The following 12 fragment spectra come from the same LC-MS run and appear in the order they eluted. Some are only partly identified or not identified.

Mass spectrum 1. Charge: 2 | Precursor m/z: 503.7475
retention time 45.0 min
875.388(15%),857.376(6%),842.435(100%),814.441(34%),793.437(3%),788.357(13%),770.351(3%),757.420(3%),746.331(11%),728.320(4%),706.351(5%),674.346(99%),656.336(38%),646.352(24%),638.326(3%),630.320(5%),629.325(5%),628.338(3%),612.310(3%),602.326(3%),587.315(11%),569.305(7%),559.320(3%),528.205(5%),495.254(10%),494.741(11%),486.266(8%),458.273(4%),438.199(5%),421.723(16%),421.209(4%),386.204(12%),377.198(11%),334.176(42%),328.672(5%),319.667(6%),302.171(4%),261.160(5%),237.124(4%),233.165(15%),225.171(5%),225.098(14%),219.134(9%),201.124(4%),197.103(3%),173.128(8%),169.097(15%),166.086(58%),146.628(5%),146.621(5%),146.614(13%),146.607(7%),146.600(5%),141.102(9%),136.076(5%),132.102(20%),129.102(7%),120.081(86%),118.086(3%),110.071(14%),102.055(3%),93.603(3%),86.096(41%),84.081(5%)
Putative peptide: FLSHSTDSL
Match probability: 0.60
Matched peaks: y1 132.102, y2 219.134, y7 746.331, b2 261.160, b7 788.357, b8 875.388, b8++ 438.199, y2-H2O 201.124, y7-H2O 728.320, y8-H2O++ 421.209, b7-H2O 770.351, b8-H2O 857.376, a2 233.165, prec-H2O++ 494.741, imm L/I 86.096, imm H 110.071, imm F 120.081

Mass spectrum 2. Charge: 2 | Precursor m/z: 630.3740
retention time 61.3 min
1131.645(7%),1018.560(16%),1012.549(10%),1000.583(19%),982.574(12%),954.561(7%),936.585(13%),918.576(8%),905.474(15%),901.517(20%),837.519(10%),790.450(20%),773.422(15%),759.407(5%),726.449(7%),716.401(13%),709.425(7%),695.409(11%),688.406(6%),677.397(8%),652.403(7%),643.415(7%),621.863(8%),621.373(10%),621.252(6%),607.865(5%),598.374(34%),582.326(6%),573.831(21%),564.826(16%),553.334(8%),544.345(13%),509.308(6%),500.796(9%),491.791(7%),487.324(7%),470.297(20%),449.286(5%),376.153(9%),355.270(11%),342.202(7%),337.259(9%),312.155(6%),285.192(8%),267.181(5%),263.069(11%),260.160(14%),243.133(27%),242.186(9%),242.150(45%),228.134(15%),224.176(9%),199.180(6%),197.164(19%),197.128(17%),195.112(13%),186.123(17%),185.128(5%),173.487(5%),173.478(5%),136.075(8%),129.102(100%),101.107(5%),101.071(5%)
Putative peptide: KLLDM[Oxidation]VGKVQI
Match probability: 0.99
Modifications: oxidation on M5 | Calculated mass: 1258.7319 Da | Bonds covered: 10 of 10 | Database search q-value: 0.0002 | Order not shown by the fragments: none
Matched peaks: y2 260.160, y4 487.324, y5 544.345, y6 643.415, y7 790.450, y8 905.474, y9 1018.560, y10 1131.645, b2 242.186, b3 355.270, b4 470.297, b6 716.401, b7 773.422, b8 901.517, b9 1000.583, b9++ 500.796, b10++ 564.826, y2-H2O 242.150, y2-NH3 243.133, y3-NH3 342.202, y7-CH4SO 726.449, y9-CH4SO 954.561, b2-H2O 224.176, b3-H2O 337.259, b5-CH4SO 553.334, b6-CH4SO 652.403, b7-CH4SO 709.425, b8-CH4SO 837.519, b9-CH4SO 936.585, b9-H2O 982.574, b9-H2O++ 491.791, a1 101.107, a6 688.406, prec-CH4SO++ 598.374, prec-H2O++ 621.373, prec-NH3++ 621.863, int. GK 186.123, int. VQ 228.134, int. DM[Oxidation] 263.069, int. VGK 285.192, int. LDM[Oxidation] 376.153, imm Q 101.071

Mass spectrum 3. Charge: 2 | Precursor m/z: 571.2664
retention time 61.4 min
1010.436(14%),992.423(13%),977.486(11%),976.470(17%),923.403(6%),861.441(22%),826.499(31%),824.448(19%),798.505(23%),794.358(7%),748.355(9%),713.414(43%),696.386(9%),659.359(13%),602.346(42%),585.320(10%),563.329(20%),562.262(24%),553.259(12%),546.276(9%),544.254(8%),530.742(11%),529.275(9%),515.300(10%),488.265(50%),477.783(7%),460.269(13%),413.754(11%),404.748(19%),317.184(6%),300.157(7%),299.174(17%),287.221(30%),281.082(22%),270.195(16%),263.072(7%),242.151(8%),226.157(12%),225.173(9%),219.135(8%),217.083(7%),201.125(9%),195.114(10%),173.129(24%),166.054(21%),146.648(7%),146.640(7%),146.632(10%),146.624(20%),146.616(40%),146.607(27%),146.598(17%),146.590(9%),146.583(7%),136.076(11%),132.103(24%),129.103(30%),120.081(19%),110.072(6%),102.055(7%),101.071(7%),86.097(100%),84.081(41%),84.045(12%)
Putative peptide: ALDFPGFLDM[Oxidation]
Match probability: 0.45
Not ruled out: LSFETTDESL (confidence 0.10)
More than one sequence is compatible with the scan.
Matched peaks under the best match: y1 166.054, y2 281.082, b3 300.157, b7 748.355, b8 861.441, b9 976.470, y1-CH4SO 102.055, y2-CH4SO 217.083, y2-H2O 263.072, prec-H2O++ 562.262, imm L/I 86.097, imm F 120.081

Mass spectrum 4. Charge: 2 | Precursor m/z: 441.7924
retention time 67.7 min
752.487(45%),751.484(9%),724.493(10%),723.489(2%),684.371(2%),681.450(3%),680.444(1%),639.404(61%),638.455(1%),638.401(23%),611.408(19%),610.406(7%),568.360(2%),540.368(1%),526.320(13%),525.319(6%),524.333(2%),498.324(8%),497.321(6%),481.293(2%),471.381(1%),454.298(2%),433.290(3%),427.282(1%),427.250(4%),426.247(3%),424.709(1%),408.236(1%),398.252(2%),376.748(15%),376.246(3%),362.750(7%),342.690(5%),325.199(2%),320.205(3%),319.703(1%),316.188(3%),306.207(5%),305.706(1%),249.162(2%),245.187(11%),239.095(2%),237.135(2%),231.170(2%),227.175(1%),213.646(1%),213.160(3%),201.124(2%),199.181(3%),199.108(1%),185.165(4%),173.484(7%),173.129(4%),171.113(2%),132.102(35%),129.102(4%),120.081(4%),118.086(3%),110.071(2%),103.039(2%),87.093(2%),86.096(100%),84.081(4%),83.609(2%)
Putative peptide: no confident match

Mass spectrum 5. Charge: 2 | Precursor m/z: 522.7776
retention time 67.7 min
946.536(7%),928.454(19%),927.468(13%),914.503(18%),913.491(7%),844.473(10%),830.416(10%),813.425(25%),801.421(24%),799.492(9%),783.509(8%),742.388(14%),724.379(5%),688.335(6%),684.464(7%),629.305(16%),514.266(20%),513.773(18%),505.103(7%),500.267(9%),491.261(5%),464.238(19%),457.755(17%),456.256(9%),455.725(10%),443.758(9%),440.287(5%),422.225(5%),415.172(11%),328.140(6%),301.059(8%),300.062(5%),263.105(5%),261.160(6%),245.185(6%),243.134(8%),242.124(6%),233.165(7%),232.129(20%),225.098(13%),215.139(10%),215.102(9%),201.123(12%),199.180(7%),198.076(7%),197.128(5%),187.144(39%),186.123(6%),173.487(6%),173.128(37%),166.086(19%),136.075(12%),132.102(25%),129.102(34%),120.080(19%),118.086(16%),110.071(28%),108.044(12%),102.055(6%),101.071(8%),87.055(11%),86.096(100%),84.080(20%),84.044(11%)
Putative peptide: KHSEFLANV
Match probability: 0.65
Not ruled out: SIQNWIANV (confidence 0.15)
More than one sequence is compatible with the scan.
Matched peaks under the best match: y1 118.086, y2 232.129, b5 629.305, b6 742.388, b7 813.425, b8 927.468, b8++ 464.238, y2-NH3 215.102, b6-H2O 724.379, b8-NH3++ 455.725, prec-H2O++ 513.773, prec-NH3++ 514.266, imm E-H2O 84.044, imm K-NH3 84.080, imm L/I 86.096, imm N 87.055, imm E 102.055, imm H 110.071, imm F 120.080
Probable co-eluting peptide: VM[Oxidation]DPTKILI, 2+, precursor 523.30. Ions: y1 132.102, y2 245.185, y6 684.464, b6 688.335, y7 799.492, b7 801.421, b8 914.503

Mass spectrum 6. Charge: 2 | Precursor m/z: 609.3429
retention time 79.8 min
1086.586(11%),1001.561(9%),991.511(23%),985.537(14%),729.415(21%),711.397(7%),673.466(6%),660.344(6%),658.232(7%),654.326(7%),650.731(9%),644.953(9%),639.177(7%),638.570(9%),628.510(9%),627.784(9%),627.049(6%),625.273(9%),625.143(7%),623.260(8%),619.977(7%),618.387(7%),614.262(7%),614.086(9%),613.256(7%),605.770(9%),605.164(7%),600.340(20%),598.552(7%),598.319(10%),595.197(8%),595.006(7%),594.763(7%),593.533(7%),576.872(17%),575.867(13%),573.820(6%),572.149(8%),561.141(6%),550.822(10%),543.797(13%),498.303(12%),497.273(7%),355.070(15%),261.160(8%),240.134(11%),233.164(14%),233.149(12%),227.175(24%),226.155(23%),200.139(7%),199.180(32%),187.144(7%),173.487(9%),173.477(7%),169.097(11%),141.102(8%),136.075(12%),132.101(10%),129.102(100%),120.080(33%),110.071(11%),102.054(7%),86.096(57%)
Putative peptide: LLFDPKEAATI
Match probability: 0.75
Matched peaks: y1 132.101, y2 233.149, y7 729.415, y9 991.511, b2 227.175, b9 985.537, b10 1086.586, b10++ 543.797, y7-H2O 711.397, a2 199.180, prec-H2O++ 600.340, int. PKEAA 497.273, int. PKEAAT 598.319, imm L/I 86.096, imm E 102.054, imm F 120.080

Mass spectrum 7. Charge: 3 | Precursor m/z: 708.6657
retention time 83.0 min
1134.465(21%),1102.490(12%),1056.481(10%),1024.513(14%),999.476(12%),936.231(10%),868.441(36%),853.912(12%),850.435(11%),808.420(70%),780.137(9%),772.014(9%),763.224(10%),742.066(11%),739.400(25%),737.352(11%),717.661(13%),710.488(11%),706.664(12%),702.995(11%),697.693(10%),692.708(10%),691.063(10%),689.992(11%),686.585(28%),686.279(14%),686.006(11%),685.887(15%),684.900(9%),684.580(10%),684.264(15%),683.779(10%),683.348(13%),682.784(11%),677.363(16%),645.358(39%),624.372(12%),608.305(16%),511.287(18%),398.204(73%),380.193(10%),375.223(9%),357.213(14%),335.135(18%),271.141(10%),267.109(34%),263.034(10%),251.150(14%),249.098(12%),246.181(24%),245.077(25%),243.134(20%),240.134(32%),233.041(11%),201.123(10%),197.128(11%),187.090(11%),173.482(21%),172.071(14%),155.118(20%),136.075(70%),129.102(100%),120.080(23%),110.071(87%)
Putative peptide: unassigned

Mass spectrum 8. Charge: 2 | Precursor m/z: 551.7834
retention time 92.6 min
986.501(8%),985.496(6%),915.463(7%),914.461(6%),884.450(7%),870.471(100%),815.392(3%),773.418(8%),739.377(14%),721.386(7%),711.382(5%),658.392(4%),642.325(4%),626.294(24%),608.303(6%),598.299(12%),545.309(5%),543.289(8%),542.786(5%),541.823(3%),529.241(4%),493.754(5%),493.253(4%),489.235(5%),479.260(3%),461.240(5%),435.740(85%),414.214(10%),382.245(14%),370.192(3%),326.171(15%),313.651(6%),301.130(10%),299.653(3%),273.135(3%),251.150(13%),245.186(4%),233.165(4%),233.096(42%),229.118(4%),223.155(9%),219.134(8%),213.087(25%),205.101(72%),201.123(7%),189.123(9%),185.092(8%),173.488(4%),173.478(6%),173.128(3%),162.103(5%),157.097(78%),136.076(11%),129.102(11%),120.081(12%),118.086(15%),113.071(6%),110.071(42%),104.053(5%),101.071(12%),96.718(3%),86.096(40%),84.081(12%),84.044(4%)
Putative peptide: TMPDLYHLL
Match probability: 0.99
Modifications: none | Calculated mass: 1101.5529 Da | Bonds covered: 6 of 8 | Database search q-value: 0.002 | Order not shown by the fragments: T1-M2
Matched peaks: y2 245.186, y3 382.245, y4 545.309, y5 658.392, y6 773.418, y7 870.471, y7++ 435.740, b2 233.096, a2 205.101, int. PD-CO 185.092, int. DL-CO 201.123, int. PD 213.087, int. HL-CO 223.155, int. DL 229.118, int. HL 251.150, int. YH-CO 273.135, int. YH 301.130, int. PDL 326.171, int. LYH 414.214, int. PDLY 489.235, int. DLYH 529.241, int. PDLYH 626.294, int. PDLYHL 739.377, imm L/I 86.096, imm M 104.053, imm H 110.071, imm Y 136.076

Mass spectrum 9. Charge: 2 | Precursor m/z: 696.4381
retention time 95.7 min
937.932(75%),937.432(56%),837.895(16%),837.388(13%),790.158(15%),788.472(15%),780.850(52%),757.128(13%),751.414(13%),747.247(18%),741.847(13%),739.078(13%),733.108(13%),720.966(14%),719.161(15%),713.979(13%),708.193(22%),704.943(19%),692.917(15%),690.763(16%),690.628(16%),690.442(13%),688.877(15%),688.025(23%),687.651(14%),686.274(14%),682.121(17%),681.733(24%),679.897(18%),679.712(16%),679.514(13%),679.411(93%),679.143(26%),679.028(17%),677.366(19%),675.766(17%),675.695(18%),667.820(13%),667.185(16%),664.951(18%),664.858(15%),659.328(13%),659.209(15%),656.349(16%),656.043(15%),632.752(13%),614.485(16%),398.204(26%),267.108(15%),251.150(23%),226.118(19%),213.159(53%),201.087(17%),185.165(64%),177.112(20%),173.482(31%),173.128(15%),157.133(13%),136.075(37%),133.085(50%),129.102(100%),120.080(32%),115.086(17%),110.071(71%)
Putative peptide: not identified

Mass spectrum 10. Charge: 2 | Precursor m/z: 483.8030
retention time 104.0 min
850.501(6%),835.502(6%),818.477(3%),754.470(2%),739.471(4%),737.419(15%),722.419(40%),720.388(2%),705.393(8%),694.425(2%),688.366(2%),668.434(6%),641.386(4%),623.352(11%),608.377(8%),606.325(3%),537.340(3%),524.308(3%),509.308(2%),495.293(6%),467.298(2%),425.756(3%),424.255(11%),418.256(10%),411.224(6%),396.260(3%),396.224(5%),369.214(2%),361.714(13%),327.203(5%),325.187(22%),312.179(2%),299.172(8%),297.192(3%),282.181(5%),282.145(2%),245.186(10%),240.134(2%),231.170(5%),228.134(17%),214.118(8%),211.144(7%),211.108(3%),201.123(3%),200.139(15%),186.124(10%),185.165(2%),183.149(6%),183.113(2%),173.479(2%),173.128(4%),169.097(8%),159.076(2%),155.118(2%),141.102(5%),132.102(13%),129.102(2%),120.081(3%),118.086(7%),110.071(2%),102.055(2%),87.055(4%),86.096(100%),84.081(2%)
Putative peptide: PLVNLANLL
Match probability: 0.55
Not ruled out: GIQPLVNLL (confidence 0.35)
More than one sequence is compatible with the scan.
Matched peaks under the best match: y1 132.102, y2 245.186, b2 211.144, b4 424.255, b5 537.340, b6 608.377, b7 722.419, b8 835.502, b7-NH3 705.393, b8-NH3 818.477, a2 183.149, a4 396.260, a7 694.425, int. VN-CO 186.124, int. NL-CO 200.139, int. VN 214.118, int. NL 228.134, int. NLA 299.172, int. LVN 327.203, imm L/I 86.096, imm N 87.055

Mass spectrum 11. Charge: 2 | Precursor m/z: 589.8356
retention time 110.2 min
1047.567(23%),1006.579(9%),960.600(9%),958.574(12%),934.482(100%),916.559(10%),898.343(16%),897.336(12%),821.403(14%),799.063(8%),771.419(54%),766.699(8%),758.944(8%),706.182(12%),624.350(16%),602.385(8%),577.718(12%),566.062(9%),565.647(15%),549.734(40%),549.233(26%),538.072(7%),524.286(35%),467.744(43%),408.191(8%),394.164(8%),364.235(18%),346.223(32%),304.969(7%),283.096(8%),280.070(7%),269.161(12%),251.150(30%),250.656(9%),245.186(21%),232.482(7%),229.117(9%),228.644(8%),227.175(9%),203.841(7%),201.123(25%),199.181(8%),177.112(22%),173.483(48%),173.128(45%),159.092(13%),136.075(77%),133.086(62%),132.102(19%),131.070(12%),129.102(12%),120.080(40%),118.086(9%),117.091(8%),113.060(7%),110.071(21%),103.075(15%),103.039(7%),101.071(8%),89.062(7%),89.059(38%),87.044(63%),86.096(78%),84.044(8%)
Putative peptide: HILPYFYII
Match probability: 0.60
Not ruled out: HLLPYFYII (confidence 0.20); HLLPYFYLL (confidence 0.20)
The sequence fits with Ile and with Leu.
Matched peaks under the best match: y1 132.102, y2 245.186, b2 251.150, b3 364.235, b5 624.350, b6 771.419, b7 934.482, b7++ 467.744, b8 1047.567, b8++ 524.286, y2-H2O 227.175, b3-H2O 346.223, int. PYF 408.191, imm L/I 86.096, imm H 110.071, imm F 120.080, imm Y 136.075

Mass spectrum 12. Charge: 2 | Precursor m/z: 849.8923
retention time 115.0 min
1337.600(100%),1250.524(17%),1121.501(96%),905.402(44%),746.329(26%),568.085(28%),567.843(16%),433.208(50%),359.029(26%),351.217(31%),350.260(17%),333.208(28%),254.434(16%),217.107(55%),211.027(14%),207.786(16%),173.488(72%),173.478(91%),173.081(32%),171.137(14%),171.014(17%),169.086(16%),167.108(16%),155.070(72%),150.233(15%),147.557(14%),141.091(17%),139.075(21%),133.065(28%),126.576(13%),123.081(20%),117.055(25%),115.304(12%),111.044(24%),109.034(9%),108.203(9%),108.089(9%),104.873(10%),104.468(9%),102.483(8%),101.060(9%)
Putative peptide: no peptide assigned

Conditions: The biological material was derived from Homo sapiens. Conditions of this sample: run type: fraction series; strain: SK-N-MC expressing HLA-A*02:01; material: cells; health: Ewing sarcoma; treatment: interferon gamma; dose: 100 IU/mL; time: 24 h; extract: HLA class I peptides (bb7.2 immunoprecipitation); fraction: 6. Protease: none. Peptides were fragmented with HCD and the spectra were recorded on Orbitrap Fusion.